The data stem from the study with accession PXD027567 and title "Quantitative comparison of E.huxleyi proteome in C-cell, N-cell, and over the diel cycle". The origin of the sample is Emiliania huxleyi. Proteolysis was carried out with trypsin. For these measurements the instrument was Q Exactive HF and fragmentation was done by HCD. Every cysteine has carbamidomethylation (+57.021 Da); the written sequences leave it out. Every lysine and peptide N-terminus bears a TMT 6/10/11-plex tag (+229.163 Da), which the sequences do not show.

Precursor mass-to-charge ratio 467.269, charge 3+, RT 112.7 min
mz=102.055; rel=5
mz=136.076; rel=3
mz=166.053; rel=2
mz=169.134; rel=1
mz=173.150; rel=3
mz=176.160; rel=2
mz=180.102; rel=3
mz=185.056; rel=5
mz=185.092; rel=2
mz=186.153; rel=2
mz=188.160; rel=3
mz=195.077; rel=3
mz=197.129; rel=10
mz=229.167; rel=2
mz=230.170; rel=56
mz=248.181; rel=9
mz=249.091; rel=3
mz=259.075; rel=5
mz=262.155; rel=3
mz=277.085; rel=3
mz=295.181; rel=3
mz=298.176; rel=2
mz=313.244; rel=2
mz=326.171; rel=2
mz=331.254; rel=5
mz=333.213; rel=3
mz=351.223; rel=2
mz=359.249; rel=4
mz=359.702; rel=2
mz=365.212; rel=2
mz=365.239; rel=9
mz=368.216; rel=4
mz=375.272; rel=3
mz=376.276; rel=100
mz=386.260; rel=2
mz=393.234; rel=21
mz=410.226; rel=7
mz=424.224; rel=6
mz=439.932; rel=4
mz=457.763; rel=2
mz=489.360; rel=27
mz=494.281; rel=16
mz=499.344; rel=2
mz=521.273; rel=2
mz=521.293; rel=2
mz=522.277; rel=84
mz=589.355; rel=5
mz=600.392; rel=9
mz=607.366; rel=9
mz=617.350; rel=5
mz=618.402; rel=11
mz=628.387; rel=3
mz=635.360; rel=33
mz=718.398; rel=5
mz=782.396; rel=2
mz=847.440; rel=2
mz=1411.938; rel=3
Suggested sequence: YEIM[+15.9949]EIK, probability 0.99
Chemical formula: C58[13C]8H108N10[15N]2O18S | Calculated monoisotopic mass: 1398.7834 Da | Matched intensity: 78% | Bond coverage: 6 of 6 | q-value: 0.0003 | Neutral mass: 1398.785 Da
Annotated peaks:
mz,ion
376.276,y1
489.360,y2
618.402,y3
393.234,b1
522.277,b2
635.360,b3
782.396,b4
359.249,y1-NH3
600.392,y3-H2O
617.350,b3-H2O
718.398,b4-CH4SO
847.440,b5-CH4SO
365.239,a1
494.281,a2
607.366,a3
249.091,internal M[+15.9949]E-CO
259.075,internal M[+15.9949]E-H2O
277.085,internal M[+15.9949]E
102.055,immonium E
136.076,immonium Y
230.170,intact tag